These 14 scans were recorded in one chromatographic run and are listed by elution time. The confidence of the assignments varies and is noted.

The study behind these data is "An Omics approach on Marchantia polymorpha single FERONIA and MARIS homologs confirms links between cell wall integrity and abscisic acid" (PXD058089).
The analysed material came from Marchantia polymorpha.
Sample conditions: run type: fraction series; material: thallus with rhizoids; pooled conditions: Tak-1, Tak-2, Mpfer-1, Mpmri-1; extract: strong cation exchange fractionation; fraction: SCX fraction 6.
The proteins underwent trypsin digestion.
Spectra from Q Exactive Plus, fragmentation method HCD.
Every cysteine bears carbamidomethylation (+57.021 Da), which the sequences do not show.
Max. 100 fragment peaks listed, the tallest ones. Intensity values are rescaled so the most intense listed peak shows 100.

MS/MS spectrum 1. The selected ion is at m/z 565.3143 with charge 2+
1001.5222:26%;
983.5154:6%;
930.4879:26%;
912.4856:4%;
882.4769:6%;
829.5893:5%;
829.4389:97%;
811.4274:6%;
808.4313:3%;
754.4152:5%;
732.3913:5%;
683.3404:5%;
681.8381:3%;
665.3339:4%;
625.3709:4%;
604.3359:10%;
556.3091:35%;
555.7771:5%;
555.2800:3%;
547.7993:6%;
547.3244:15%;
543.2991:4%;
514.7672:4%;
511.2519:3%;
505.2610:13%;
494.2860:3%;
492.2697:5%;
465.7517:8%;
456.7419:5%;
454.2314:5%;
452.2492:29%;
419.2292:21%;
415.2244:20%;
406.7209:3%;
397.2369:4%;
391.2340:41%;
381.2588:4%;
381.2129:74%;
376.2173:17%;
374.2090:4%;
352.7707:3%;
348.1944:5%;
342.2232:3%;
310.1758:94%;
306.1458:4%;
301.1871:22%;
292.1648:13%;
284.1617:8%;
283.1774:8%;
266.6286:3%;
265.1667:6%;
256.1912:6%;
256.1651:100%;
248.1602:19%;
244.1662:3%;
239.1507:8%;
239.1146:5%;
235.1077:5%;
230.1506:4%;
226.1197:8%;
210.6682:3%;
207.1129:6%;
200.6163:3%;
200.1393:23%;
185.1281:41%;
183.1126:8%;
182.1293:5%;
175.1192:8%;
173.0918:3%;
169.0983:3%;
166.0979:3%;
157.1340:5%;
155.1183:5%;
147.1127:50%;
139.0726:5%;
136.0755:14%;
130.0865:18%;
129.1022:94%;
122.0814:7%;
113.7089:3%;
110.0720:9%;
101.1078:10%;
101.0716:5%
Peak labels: no ion series assigned
Possible peptides: unidentified
Measured neutral mass: 1128.614 Da

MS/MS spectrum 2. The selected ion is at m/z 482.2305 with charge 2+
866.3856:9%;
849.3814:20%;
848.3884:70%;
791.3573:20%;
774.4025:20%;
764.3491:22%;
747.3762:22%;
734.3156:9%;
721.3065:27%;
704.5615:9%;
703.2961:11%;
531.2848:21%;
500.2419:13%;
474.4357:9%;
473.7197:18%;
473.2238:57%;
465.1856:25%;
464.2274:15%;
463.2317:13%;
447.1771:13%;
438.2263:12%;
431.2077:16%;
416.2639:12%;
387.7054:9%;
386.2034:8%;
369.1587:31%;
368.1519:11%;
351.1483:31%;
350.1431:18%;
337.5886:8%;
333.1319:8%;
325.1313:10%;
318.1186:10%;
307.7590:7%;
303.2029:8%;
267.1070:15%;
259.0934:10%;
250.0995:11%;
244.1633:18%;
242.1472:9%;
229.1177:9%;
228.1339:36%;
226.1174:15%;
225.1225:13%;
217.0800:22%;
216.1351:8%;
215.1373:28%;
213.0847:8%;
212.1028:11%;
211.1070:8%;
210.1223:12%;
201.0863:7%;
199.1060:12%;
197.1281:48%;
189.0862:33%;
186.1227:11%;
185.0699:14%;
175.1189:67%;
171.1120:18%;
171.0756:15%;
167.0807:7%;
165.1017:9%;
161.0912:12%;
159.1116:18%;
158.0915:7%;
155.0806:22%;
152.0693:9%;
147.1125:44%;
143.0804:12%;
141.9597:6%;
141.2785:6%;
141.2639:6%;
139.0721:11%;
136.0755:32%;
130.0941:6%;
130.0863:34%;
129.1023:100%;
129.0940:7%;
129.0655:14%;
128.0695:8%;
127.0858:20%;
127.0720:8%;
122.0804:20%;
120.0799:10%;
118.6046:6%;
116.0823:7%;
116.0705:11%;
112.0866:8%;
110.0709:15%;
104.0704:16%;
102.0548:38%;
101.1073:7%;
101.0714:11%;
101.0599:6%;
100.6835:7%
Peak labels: no ion series assigned
Possible peptides: no reliable match
Measured neutral mass: 962.446 Da

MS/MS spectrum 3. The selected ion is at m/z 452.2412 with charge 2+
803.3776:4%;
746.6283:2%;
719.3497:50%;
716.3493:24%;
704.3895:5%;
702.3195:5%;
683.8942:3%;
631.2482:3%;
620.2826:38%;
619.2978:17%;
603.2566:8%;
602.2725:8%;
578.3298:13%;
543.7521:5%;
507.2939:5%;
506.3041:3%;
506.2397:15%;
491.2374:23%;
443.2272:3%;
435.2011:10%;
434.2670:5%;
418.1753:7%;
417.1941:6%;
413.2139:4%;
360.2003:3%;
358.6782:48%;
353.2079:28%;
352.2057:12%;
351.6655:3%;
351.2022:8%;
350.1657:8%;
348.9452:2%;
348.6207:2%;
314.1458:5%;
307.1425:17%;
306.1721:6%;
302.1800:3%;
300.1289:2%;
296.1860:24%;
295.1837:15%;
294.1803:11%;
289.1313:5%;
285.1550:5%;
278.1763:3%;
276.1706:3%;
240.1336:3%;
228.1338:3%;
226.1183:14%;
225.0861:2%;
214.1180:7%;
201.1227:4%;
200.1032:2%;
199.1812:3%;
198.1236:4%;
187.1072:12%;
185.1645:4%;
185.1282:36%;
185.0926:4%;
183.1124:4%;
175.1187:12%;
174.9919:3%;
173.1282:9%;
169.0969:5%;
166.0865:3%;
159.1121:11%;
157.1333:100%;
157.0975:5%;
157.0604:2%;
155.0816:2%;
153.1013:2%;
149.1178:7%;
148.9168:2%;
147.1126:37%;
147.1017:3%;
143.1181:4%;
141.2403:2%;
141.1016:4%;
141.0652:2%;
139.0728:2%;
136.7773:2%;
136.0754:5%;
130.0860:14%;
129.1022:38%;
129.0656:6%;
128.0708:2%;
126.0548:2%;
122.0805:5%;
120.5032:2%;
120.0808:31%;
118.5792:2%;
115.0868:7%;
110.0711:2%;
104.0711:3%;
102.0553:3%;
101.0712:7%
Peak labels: imm Q = 101.07 | y1-H2O = 129.10 | y1-NH3 = 130.09 | y1 = 147.11 | a2 = 157.13 | b2 = 185.13 | internal-VNA = 285.16 | y2-H2O = 289.13 | y2 = 307.14 | internal-NAQ = 314.15 | y6-NH3++ = 351.67 | internal-VNAQ = 413.21 | y3-H2O = 417.19 | y3-NH3 = 418.18 | y3 = 435.20 | y4 = 506.24 | y5-NH3 = 603.26 | y5 = 620.28 | y6-NH3 = 702.32 | y6 = 719.35
Possible peptides: {"AIVNAQCK": "near certain, 99%"}
Molecular formula: C37H66N12O12S | Theoretical neutral mass: 902.4644 Da | Explained intensity: 44% | Measured neutral mass: 902.468 Da | Stretches of unproven order: A1-I2

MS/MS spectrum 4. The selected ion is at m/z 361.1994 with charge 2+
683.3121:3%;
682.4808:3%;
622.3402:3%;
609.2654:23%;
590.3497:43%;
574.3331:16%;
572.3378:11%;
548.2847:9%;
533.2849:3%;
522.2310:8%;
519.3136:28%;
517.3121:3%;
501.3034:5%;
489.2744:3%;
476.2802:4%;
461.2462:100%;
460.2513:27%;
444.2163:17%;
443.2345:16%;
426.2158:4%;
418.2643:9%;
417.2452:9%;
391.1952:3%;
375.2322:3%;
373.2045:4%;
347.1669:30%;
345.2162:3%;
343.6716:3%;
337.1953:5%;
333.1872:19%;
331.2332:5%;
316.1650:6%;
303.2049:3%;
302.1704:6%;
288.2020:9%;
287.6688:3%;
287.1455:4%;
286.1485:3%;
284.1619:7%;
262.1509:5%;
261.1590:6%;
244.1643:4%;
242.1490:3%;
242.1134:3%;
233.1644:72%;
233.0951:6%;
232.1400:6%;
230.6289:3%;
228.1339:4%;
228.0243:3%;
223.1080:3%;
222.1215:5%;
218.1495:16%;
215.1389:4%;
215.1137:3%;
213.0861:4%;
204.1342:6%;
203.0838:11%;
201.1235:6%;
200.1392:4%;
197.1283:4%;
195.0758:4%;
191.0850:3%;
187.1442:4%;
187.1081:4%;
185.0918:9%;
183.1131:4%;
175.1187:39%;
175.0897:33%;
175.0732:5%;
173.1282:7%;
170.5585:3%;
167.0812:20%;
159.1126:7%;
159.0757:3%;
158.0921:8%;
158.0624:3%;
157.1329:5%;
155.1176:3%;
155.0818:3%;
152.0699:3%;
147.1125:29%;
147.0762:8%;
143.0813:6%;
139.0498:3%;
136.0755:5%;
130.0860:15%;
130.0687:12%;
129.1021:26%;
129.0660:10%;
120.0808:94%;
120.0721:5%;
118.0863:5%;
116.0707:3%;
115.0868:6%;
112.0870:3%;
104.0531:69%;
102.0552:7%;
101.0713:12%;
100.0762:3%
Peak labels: imm M = 104.05 | y1-H2O = 129.10 | y1-NH3 = 130.09 | y1 = 147.11 | a2 = 175.09 | y2-H2O = 200.14 | y2-NH3 = 201.12 | b2 = 203.08 | y2 = 218.15 | internal-TSL-H2O = 284.16 | internal-TSL = 302.17 | y3 = 331.23 | internal-ATSL = 373.20 | y4 = 418.26 | y5-H2O = 501.30 | y5 = 519.31 | y6-H2O = 572.34 | y6 = 590.35
Possible peptides: {"MATSLAK": "very likely, 95%"}
Molecular formula: C30H56N8O10S | Theoretical neutral mass: 720.3840 Da | Explained intensity: 29% | Measured neutral mass: 720.384 Da | Stretches of unproven order: none

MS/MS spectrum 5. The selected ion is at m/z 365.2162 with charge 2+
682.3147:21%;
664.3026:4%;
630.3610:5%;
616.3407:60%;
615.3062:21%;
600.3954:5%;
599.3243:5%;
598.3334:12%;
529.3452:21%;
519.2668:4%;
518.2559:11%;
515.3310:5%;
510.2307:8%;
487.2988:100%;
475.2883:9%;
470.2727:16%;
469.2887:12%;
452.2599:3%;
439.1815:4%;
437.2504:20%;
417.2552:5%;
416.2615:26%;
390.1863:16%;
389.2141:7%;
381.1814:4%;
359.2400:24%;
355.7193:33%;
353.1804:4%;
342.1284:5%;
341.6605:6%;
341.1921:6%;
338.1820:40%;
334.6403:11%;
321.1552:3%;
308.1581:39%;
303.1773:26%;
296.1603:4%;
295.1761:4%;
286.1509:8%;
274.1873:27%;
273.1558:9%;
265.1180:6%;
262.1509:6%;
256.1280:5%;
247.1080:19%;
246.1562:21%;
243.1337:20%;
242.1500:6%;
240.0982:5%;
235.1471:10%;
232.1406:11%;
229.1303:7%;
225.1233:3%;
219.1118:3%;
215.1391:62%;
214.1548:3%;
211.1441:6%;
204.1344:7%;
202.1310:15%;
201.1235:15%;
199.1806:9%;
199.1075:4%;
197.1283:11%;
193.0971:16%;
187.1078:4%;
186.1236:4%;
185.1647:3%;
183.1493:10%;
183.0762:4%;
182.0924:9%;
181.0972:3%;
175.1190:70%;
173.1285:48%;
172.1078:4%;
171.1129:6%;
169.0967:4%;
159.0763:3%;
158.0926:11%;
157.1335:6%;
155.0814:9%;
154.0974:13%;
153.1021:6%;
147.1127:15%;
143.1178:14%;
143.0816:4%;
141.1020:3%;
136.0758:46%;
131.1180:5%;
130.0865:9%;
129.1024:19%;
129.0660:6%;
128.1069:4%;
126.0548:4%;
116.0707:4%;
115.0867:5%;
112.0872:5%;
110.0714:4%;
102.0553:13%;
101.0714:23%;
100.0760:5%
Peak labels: imm E = 102.06 | imm R-NH3 = 112.09 | y1-NH3 = 158.09 | y1 = 175.12 | a2 = 215.14 | b2-H2O = 225.12 | y2-NH3 = 229.13 | internal-GAI = 242.15 | b2 = 243.13 | y2 = 246.16 | b4-H2O = 353.18 | y3 = 359.24 | y5-NH3 = 470.27 | y5 = 487.30 | y6-H2O = 598.33 | y6 = 616.34
Possible peptides: {"IEGAIAR": "likely, 75%"}
Measured neutral mass: 728.418 Da

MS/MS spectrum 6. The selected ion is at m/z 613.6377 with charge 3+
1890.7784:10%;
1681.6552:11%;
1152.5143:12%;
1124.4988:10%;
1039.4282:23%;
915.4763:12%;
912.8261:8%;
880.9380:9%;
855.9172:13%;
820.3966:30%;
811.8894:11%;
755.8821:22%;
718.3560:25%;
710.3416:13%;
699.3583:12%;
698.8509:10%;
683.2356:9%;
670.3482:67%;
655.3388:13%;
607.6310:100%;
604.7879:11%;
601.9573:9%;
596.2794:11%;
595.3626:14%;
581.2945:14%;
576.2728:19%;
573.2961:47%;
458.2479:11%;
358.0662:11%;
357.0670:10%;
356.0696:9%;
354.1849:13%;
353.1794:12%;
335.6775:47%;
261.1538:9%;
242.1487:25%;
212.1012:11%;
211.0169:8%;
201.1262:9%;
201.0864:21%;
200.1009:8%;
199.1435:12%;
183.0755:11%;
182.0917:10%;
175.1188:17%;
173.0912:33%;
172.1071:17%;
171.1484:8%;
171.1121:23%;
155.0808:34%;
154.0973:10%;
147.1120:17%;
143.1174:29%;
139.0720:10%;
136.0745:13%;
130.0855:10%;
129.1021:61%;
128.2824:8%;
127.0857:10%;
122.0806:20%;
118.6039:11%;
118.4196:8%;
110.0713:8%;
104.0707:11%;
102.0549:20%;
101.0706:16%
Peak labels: a1 = 101.07 | imm E = 102.05 | y1-H2O = 129.10 | y1-NH3 = 130.09 | internal-GL-CO = 143.12 | y1 = 147.11 | internal-GL = 171.11 | a2 = 172.11 | internal-AE-CO = 173.09 | b2-H2O = 182.09 | b2-NH3 = 183.08 | b2 = 200.10 | internal-AE = 201.09 | y3 = 261.15 | y7++ = 335.68 | y6 = 573.30 | b11-H2O++ = 576.27 | precursor-H2O+++ = 607.63 | y13++ = 655.34 | y7 = 670.35 | y14++ = 698.85 | y14++ isotope = 699.36 | y15++ = 755.88 | y16-NH3++ = 811.89 | y16++ = 820.40 | y17++ = 855.92 | b10-NH3 = 1039.43 | b11-NH3 = 1152.51
Possible peptides: {"QAENSSRPEGLPPSQGGK": "near certain, 99%"}
Molecular formula: C75H123N25O29 | Theoretical neutral mass: 1837.8919 Da | Explained intensity: 61% | Measured neutral mass: 1837.891 Da | Stretches of unproven order: S6-L11, P13-Q15

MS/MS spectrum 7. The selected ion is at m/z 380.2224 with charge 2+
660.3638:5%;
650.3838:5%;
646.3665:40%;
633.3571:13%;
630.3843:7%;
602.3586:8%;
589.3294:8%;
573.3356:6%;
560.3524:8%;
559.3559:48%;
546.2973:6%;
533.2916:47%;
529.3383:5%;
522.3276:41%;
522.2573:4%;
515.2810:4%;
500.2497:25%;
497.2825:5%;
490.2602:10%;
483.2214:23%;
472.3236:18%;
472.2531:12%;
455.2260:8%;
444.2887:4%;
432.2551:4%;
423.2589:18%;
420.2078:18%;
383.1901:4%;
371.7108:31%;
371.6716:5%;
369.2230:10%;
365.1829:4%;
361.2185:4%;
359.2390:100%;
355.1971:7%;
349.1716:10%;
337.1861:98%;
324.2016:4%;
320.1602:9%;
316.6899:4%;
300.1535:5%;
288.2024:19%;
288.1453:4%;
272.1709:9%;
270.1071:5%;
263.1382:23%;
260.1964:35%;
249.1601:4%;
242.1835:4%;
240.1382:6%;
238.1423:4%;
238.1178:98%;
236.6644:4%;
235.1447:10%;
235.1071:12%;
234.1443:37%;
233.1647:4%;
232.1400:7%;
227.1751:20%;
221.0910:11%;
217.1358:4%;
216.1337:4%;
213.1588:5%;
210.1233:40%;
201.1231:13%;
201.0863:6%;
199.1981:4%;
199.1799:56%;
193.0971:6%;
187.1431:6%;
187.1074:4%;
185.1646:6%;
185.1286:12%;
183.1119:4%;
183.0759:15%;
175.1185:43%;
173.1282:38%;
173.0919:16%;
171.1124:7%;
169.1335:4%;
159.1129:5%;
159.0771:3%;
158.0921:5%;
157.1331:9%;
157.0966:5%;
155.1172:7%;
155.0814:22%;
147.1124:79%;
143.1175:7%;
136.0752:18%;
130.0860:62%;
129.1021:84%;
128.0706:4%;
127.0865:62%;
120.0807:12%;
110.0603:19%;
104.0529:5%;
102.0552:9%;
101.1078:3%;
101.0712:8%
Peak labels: a1 = 102.06 | y1-NH3 = 158.09 | a2 = 173.09 | y1 = 175.12 | b2-H2O = 183.08 | b2 = 201.09 | y4++ = 236.66 | b3-H2O = 270.11 | y2 = 288.20 | y3 = 359.24 | precursor-NH3++ = 371.71 | b4-H2O = 383.19 | y4 = 472.32 | y5 = 559.36
Possible peptides: {"EASIALR": "toss-up, 45%", "EASLAIR": "toss-up, 45%"}
Measured neutral mass: 758.430 Da

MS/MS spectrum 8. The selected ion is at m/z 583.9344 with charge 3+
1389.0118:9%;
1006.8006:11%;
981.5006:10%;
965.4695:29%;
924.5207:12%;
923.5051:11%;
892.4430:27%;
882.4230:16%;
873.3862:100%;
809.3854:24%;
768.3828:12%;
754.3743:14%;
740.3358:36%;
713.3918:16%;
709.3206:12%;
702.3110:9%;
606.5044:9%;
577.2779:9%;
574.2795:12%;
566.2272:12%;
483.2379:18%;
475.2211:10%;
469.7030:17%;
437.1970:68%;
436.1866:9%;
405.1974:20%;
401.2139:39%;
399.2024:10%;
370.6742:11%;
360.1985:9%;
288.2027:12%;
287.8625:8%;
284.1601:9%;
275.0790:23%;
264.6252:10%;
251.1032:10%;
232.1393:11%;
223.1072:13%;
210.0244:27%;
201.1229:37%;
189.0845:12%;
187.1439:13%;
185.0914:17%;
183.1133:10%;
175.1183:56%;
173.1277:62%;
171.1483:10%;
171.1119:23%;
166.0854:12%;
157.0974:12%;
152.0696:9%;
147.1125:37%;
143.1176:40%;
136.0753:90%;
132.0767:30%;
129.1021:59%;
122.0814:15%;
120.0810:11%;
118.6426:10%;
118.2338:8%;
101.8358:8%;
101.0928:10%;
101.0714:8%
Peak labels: no ion series assigned
Possible peptides: unknown
Measured neutral mass: 1748.781 Da

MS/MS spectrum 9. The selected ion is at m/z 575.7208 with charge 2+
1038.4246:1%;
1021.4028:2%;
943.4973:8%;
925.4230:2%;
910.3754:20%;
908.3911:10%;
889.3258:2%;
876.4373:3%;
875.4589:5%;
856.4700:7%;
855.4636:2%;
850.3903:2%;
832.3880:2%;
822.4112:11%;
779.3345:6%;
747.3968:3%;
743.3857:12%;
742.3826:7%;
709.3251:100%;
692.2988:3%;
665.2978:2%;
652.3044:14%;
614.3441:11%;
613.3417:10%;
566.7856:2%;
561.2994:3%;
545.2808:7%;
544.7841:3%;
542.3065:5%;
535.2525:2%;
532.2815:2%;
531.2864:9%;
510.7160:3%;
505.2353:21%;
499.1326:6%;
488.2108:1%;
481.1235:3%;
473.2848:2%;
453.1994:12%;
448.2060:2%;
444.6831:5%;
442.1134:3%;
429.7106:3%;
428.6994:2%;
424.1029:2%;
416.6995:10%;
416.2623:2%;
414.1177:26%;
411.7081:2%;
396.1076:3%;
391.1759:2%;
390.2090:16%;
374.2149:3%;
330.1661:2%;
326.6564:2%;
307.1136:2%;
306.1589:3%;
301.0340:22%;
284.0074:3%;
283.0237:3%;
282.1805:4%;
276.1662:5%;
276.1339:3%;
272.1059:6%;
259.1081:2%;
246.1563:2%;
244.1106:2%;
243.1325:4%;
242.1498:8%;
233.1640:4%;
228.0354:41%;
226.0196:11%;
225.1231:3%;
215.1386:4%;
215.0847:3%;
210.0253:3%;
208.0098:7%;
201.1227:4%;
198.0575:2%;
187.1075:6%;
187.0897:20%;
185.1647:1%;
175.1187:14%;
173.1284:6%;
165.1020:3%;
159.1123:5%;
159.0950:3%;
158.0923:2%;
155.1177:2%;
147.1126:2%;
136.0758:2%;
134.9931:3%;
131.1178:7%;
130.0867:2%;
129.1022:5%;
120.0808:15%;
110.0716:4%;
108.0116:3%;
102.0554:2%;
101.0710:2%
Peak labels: no ion series assigned
Possible peptides: not identified
Measured neutral mass: 1149.427 Da

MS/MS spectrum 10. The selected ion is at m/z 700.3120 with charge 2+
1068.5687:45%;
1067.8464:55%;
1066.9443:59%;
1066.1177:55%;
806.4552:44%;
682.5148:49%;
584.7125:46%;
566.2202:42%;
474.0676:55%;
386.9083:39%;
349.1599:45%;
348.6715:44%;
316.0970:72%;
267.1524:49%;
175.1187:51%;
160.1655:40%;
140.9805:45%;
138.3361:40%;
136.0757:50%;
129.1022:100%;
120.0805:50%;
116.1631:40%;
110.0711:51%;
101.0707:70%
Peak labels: no ion series assigned
Possible peptides: unassigned
Measured neutral mass: 1398.609 Da

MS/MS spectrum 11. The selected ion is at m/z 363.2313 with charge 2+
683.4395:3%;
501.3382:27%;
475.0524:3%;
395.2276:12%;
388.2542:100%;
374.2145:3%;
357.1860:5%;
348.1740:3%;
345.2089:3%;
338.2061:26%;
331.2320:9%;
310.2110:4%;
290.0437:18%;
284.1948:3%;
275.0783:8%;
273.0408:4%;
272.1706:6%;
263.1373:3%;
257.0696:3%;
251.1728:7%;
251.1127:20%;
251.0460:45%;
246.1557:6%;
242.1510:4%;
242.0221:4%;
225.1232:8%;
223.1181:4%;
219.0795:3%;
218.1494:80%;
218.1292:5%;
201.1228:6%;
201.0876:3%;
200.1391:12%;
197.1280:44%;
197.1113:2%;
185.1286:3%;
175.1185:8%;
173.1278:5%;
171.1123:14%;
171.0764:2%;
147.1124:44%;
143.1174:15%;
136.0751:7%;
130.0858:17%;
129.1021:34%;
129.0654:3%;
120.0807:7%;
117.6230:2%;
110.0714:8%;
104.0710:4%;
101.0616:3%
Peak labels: y1-H2O = 129.10 | y1-NH3 = 130.09 | y1 = 147.11 | a2 = 173.13 | y2-H2O = 200.14 | b2 = 201.12 | y2 = 218.15 | y3 = 331.23 | b4 = 395.23
Possible peptides: {"SLPPLAK": "toss-up, 40%"}
Measured neutral mass: 724.448 Da

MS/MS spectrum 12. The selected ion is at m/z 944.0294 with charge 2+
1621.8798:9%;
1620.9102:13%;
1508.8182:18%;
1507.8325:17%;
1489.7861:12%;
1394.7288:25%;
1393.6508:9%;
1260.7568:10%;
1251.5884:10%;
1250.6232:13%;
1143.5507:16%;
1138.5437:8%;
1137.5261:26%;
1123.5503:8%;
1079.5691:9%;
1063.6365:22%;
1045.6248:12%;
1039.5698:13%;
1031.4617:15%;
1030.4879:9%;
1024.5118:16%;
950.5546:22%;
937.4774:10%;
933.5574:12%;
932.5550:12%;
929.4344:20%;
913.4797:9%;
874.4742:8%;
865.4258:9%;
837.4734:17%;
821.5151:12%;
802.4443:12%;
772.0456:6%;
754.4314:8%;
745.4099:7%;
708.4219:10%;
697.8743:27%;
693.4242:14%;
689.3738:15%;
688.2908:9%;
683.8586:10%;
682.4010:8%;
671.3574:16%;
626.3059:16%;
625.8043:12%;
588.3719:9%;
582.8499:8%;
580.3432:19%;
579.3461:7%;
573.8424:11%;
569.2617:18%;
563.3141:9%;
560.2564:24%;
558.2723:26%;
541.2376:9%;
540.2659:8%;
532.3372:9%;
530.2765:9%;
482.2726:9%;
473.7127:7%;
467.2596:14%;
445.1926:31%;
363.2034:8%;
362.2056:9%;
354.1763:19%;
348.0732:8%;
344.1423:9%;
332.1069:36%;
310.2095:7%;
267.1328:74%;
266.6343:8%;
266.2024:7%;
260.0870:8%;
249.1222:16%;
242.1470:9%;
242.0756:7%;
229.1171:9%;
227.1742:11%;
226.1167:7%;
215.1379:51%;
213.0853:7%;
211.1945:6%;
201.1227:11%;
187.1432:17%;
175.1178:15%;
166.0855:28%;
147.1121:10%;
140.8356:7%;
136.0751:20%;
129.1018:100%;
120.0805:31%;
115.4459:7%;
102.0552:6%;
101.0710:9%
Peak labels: imm Q = 101.07 | a1 = 102.06 | imm F = 120.08 | y1 = 166.09 | a2 = 215.14 | y2-H2O = 249.12 | y2 = 267.13 | internal-TDD = 332.11 | internal-DDL = 344.14 | internal-PQQ = 354.18 | y3-H2O = 362.21 | internal-LTDD = 445.19 | internal-PQQI = 467.26 | internal-KPQQ = 482.27 | b9++ = 532.34 | b10-H2O++ = 573.84 | internal-PQQIL = 580.34 | b10++ = 582.85 | b12-NH3++ = 689.37 | internal-PQQILL = 693.42 | b12++ = 697.87 | b13-H2O++ = 745.41 | b13++ = 754.43 | b14-NH3++ = 802.44 | b7 = 837.47 | b8-H2O = 932.56 | b8-NH3 = 933.56 | y8 = 937.48 | b8 = 950.55 | b9-H2O = 1045.62 | b9 = 1063.64 | b12 = 1394.73 | b13 = 1507.83 | b14 = 1620.91
Possible peptides: {"ELKPQQILLTDDLLTF": "very likely, 85%"}
Molecular formula: C87H143N19O27 | Theoretical neutral mass: 1886.0401 Da | Explained intensity: 45% | Measured neutral mass: 1886.044 Da | Stretches of unproven order: E1-I7

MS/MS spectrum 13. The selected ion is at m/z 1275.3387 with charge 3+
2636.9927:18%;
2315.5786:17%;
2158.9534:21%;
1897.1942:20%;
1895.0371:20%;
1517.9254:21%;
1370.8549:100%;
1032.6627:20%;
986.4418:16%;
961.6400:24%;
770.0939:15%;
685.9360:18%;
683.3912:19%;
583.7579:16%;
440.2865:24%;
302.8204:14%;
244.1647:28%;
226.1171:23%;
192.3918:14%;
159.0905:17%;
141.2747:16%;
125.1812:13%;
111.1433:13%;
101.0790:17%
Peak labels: no ion series assigned
Possible peptides: unassigned
Measured neutral mass: 3822.994 Da

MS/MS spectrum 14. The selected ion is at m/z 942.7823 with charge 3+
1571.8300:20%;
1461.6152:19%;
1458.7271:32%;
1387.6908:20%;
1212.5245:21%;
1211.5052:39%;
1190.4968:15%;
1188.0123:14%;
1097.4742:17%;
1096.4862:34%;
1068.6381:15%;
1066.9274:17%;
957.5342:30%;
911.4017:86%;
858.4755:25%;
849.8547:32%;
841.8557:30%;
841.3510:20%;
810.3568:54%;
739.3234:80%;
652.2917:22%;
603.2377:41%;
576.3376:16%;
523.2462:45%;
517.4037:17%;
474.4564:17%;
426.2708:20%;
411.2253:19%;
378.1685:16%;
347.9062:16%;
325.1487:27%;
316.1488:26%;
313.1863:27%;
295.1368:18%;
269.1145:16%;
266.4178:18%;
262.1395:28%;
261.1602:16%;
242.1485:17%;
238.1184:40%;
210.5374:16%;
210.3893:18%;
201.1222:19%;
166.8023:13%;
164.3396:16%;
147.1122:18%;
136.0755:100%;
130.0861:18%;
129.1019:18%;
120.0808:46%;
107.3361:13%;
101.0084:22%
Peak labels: imm F = 120.08 | y1-H2O = 129.10 | y1-NH3 = 130.09 | imm Y = 136.08 | y1 = 147.11 | internal-LS = 201.12 | b2 = 261.16 | y2 = 262.14 | internal-SEV = 316.15 | y5 = 523.25 | y6 = 652.29 | y7 = 739.32 | y8 = 810.36 | y9 = 911.40 | y11 = 1096.49 | y12 = 1211.51 | y14 = 1461.62
Possible peptides: {"FLSEVSYLLGKQSYDGQTASEGGFDK": "very likely, 90%"}
Molecular formula: C126H188N30O44 | Theoretical neutral mass: 2825.3396 Da | Explained intensity: 48% | Measured neutral mass: 2825.325 Da | Stretches of unproven order: F1-L2, S3-Q12, S13-Y14, G16-Q17, G22-F24